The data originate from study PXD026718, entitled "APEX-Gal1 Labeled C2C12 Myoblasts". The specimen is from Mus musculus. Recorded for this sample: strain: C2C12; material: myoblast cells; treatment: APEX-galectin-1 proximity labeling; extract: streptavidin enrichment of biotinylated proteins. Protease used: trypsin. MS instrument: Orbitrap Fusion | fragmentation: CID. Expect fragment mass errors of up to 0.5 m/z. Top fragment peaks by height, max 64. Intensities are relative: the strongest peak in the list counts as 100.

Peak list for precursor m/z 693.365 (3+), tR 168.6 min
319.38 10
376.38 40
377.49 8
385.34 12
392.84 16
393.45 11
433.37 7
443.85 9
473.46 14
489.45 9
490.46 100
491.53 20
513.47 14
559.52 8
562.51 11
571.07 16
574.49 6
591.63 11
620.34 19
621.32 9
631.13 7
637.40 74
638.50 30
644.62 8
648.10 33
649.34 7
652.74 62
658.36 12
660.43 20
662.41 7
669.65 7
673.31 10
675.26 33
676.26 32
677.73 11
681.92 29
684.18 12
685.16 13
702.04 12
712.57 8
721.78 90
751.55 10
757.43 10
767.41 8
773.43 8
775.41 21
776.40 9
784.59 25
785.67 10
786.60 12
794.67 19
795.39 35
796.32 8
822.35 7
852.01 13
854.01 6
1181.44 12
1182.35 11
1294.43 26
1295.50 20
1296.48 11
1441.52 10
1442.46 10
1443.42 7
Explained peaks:
ion	m/z
y1 +K[+229.1629]	376.38
y2 +N	490.46
y3 +F	637.40
y3^2+	319.38
y4 +F	784.59
y4^2+	392.84
y7^2+ +GAL	513.47
y8^2+ +D	571.07
y9^2+ +Y	652.74
y10^2+ +V	702.04
y11^2+ +V	751.55
b8	775.41
b12	1181.44
b12^2+	591.63
b13^2+ +L	648.10
b14 +F	1441.52
b14^2+	721.78
b16^2+ +FN	852.01
y3-NH3	620.34
y4-NH3	767.41
b7-H2O	658.36
b8-H2O	757.43
b14-H2O^2+	712.57
y1 iso1	377.49
y2 iso1	491.53
y3-NH3 iso1	621.32
y3 iso1	638.50
b8 iso1	776.40
y4 iso1	785.67
b12 iso1	1182.35
b14 iso1	1442.46
Match: VDGTGFVVYDGALFFNK[+229.1629] - high
Molecular formula: C96[13C]4H145N20[15N]O27 | Matched intensity: 62% | Bonds covered: 10 of 16 | From protein: Adhesion G protein-coupled receptor L3 (Adgrl3, Q80TS3) | Protein positions: 274-290 | Species: Mus musculus | Observed mass: 2077.073 Da | Order taken from the database: V1-F6, G11-A12